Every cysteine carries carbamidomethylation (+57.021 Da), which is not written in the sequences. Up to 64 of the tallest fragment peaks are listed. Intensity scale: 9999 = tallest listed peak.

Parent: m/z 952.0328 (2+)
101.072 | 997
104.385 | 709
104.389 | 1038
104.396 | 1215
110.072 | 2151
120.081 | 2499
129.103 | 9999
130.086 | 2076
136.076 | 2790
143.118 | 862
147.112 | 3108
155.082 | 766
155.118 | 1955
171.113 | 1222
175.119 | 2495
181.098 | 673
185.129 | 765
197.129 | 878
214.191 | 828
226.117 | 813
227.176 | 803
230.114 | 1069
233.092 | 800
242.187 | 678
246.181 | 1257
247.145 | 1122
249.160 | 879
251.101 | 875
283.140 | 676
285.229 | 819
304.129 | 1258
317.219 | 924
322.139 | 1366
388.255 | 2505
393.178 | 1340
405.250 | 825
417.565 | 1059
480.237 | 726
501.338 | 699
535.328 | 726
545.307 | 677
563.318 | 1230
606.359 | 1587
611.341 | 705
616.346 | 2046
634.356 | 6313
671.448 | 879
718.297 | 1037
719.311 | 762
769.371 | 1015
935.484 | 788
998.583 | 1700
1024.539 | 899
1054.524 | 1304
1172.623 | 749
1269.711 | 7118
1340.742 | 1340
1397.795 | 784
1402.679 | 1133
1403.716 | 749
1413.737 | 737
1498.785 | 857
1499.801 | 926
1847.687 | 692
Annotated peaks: 147.112 y1 +K, 246.181 y2 +V, 317.219 y3 +A, 388.255 y4 +A, 501.338 y5 +I, 671.448 y7 +GL, 998.583 y10 +PTE, 1269.711 y13 +PSS, 1340.742 y14 +A, 242.187 b2 +KL, 405.250 b3 +Y, 563.318 b5 +SA, 634.356 b6 +A, 129.103 y1-H2O, 130.086 y1-NH3, 545.307 b5-H2O, 616.346 b6-H2O, 214.191 a2, 606.359 a6, 143.118 internal-GL-CO, 171.113 internal-GL, 185.129 internal-IA, 227.176 internal-LI, 230.114 internal-SAA, 233.092 internal-YS-H2O, 251.101 internal-YS, 304.129 internal-YSA-H2O, 322.139 internal-YSA, 393.178 internal-YSAA, 611.341 internal-PTEGLI, 136.076 Y immonium
ID: KLYSAAPSSPTEGLIAAVK (0.99)
Precursor mass error: +2.5 ppm; Intensity explained: 63%; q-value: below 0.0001; Observed mass: 1902.051 Da; Order taken from the database: K1-L2, S4-A5, P7-S9, P10-E12, G13-L14

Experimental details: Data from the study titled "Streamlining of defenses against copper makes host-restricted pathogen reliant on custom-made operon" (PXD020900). Biological source: Bordetella bronchiseptica. The digesting enzyme was trypsin. The data come from Q Exactive.